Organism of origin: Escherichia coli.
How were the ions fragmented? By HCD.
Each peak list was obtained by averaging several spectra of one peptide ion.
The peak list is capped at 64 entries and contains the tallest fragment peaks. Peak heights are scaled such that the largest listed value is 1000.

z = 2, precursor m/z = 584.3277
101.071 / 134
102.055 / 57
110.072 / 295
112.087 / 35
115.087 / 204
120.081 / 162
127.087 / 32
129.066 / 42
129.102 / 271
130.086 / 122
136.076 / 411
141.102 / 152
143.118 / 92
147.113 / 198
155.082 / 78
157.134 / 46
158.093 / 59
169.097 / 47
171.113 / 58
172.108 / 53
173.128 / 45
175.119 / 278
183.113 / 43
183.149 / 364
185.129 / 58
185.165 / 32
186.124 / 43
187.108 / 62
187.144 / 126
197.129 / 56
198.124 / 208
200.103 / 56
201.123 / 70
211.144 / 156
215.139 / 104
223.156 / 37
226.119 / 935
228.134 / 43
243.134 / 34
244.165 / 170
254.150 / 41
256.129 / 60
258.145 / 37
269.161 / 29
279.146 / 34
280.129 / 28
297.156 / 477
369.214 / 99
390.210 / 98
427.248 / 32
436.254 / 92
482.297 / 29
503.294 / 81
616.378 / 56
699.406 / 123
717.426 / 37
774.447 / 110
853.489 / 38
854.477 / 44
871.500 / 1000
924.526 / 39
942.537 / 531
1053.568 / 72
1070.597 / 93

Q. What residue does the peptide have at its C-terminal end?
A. It is arginine (R).

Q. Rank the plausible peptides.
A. PQAPGTLIGASR (0.99)

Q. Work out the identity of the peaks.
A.
immonium Q 101.07
immonium R-NH3 112.09
int. PG-CO 127.09
int. GA 129.07
int. AP-CO 141.10
int. IG-CO 143.12
int. PG 155.08
y1-NH3 158.09
int. AP 169.10
int. IG 171.11
int. QA-CO 172.11
y1 175.12
int. TL-CO 187.14
int. TL-H2O 197.13
a2 198.12
int. QA 200.10
int. TL 215.14
b2 226.12
int. PGT 256.13
a3 269.16
b3-H2O 279.15
b3-NH3 280.13
b3 297.16
int. PGTL 369.21
y4 390.21
y9-H2O(2+) 427.25
y9(2+) 436.25
int. PGTLI 482.30
y5 503.29
y6 616.38
y7 717.43
y8 774.45
y9-H2O 853.49
y9-NH3 854.48
y9 871.50
y10-H2O 924.53
y10 942.54
y11-NH3 1053.57
y11 1070.60